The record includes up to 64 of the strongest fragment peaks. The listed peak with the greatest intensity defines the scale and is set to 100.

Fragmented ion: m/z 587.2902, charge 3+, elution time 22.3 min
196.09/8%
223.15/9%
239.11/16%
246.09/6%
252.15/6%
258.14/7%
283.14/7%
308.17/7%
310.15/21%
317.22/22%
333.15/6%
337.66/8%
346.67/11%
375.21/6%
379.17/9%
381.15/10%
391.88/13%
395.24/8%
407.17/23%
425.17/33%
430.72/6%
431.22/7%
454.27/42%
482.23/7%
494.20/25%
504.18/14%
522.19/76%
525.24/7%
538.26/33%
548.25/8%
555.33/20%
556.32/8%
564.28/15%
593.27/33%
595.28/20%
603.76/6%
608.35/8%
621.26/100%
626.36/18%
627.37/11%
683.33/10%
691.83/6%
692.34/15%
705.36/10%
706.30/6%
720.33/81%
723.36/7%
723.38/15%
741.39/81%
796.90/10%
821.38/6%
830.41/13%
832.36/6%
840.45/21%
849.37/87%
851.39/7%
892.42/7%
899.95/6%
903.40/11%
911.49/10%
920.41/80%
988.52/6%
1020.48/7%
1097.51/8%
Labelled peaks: [(317.22, "y3 +IGK"), (454.27, "y4 +H"), (555.33, "y5 +T"), (626.36, "y6 +A"), (741.39, "y7 +D"), (840.45, "y8 +V"), (911.49, "y9 +A"), (522.19, "b5"), (621.26, "b6 +V"), (720.33, "b7 +V"), (849.37, "b8 +E"), (920.41, "b9 +A"), (608.35, "y6-18"), (723.38, "y7-18"), (504.18, "b5-18"), (832.36, "b8-17"), (494.20, "a5"), (593.27, "a6"), (692.34, "a7"), (892.42, "a9"), (239.11, "int. TH"), (308.17, "int. HIG"), (425.17, "int. DATH")]
Proposed sequence: (pyro)-QDGTHVVEAVDATHIGK [99%]
Mods: cyclisation to pyroglutamate on the N-terminus
Elemental formula: C75H118N22O27
Calculated mass: 1758.8537 Da
Precursor error: -2.8 ppm
Matched intensity: 67%
Cleavages seen: 10 of 16

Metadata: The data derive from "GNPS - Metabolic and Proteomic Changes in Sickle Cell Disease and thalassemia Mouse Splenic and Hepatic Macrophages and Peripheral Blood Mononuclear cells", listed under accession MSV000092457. Material from Mus musculus was analysed. Recorded for this sample: material: spleen macrophages; health: beta-thalassemia; genotype: Hbbth3/+ (heterozygous beta1/beta2 globin deletion). Digestion of the proteins employed trypsin. Tandem mass spectra were obtained on timsTOF Pro 2.